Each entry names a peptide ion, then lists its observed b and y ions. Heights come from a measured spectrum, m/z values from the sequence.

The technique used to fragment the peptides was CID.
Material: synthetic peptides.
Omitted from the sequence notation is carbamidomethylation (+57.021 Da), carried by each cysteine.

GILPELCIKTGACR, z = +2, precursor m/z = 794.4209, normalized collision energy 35
284.197 [1] = b3
463.208 [5] = y4
510.292 [1] = b5
539.778 [8] = y9 2+
564.256 [12] = y5
604.300 [1] = y10 2+
623.376 [2] = b6
652.826 [100] = y11 2+
692.351 [10] = y6
709.368 [28] = y12 2+
783.407 [2] = b7
805.435 [5] = y7
896.491 [3] = b8
965.466 [11] = y8
1078.550 [6] = y9
1125.634 [2] = b10
1207.592 [2] = y10
1304.645 [21] = y11

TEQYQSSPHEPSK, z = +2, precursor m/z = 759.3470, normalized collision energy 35
231.098 [3] = b2
234.145 [2] = y2
331.198 [52] = y3
359.156 [13] = b3
460.240 [10] = y4
498.741 [2] = y9 2+
522.219 [12] = b4
580.273 [2] = y10 2+
597.299 [8] = y5
644.302 [33] = y11 2+
650.278 [9] = b5
694.352 [59] = y6
708.823 [4] = y12 2+
737.310 [10] = b6
781.384 [30] = y7
824.342 [7] = b7
868.416 [66] = y8
921.395 [1] = b8
996.474 [28] = y9
1058.454 [18] = b9
1159.538 [38] = y10
1187.496 [100] = b10
1284.549 [2] = b11
1287.596 [8] = y11
1371.581 [3] = b12

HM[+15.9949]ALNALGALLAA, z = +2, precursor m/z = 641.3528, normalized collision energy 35
274.176 [1] = y3
387.260 [2] = y4
412.708 [1] = b8 2+
448.226 [3] = b9 2+
458.297 [2] = y5
504.768 [28] = b10 2+
515.319 [2] = y6
561.310 [61] = b11 2+
583.266 [7] = b5
596.829 [100] = b12 2+
628.403 [2] = y7
767.387 [4] = b7
824.408 [2] = b8
895.445 [5] = b9
1008.530 [6] = b10

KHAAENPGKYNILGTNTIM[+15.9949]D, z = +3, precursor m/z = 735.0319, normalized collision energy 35
281.080 [11] = y2
394.164 [1] = y3
495.212 [1] = y4
537.278 [1] = b5
548.780 [1] = b10 2+
605.802 [3] = b11 2+
609.255 [3] = y5
651.321 [4] = b6
662.344 [14] = b12 2+
699.850 [3] = y12 2+
710.303 [4] = y6
718.886 [23] = b13 2+
747.397 [3] = b14 2+
767.324 [7] = y7
776.887 [2] = y14 2+
797.920 [8] = b15 2+
854.942 [6] = b16 2+
880.408 [6] = y8
898.430 [2] = y16 2+
905.466 [11] = b17 2+
962.008 [100] = b18 2+
969.467 [3] = y18 2+
1035.526 [3] = b19 2+
1037.997 [1] = y19 2+

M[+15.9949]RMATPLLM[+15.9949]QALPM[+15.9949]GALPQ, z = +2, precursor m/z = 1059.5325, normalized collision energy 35
357.213 [3] = y3
428.250 [1] = y4
485.272 [1] = y5
506.221 [2] = b4
607.269 [16] = b5
632.307 [1] = y6
729.360 [65] = y7
817.406 [10] = b7
842.444 [12] = y8
845.911 [6] = b15 2+
881.430 [27] = b16 2+
913.481 [3] = y9
930.490 [26] = b8
937.972 [100] = b17 2+
986.015 [2] = y18 2+
986.498 [18] = b18 2+
1041.540 [10] = y10
1077.525 [5] = b9
1188.575 [6] = y11
1205.584 [7] = b10
1276.621 [14] = b11
1301.659 [4] = y12
1389.705 [88] = b12
1511.796 [15] = y14
1612.844 [2] = y15
1633.793 [3] = b14
1690.815 [5] = b15
1761.852 [6] = b16
1874.936 [30] = b17

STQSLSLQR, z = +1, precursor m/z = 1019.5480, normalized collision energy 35
303.178 [17] = y2
317.146 [16] = b3
404.178 [45] = b4
416.262 [59] = y3
503.294 [57] = y4
517.262 [36] = b5
604.294 [29] = b6
616.378 [72] = y5
703.410 [100] = y6
717.378 [30] = b7
831.468 [64] = y7
845.436 [17] = b8
932.516 [29] = y8

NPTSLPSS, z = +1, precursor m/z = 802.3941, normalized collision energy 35
290.135 [14] = y3
313.151 [11] = b3
400.183 [14] = b4
403.219 [14] = y4
490.251 [3] = y5
513.267 [100] = b5
591.298 [5] = y6
610.320 [5] = b6
688.351 [19] = y7
697.352 [11] = b7